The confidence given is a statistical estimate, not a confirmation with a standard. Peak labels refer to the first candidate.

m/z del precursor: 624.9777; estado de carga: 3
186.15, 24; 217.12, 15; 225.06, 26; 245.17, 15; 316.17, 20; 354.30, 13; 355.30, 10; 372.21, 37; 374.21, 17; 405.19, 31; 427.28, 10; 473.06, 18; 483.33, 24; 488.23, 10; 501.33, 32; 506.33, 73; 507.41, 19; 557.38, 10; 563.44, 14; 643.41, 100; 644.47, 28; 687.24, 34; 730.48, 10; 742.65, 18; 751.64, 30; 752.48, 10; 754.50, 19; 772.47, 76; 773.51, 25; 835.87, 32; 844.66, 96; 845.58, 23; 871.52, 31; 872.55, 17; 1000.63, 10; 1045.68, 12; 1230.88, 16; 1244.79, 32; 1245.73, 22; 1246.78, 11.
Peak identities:
y3 +TER 405.19
y4 +T 506.33
y5 +H 643.41
y6 +E 772.47
y7 +V 871.52
y8 +E 1000.63
y10 +PF 1244.79
y11 2+ +K 687.24
y12 2+ +E 751.64
y13 2+ +W 844.66
y13 3+ 563.44
b2 +GK 186.15
b3 +W 372.21
y4-H2O 488.23
y6-H2O 754.50
y7-H2O 2+ 427.28
y12-H2O 2+ 742.65
b3-H2O 354.30
b4-H2O 483.33
y4 isotope 507.41
y5 isotope 644.47
y6 isotope 773.51
y7 isotope 872.55
y10 isotope 1245.73
Best match: GKWEKPFEVEHTTER
Confidence: very high
PTMs: none
Chemical formula: C84H125N23O26
Calculated monoisotopic mass: 1871.9166 Da
Mass error: -2.8 ppm
Matched intensity: 74%
Bond coverage: 10 of 14
Precursor neutral mass: 1871.911 Da
Stretches of unproven order: G1-K2, P6-F7, T13-R15

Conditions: Organism of origin: Ovis aries. Experimental condition: strain: Ile-de-France; material: granulosa cells from preovulatory follicles; fraction: gel band 2. The sample was digested using trypsin. Spectrometer: LTQ Orbitrap Velos. Fragment m/z values are accurate only to about 0.5.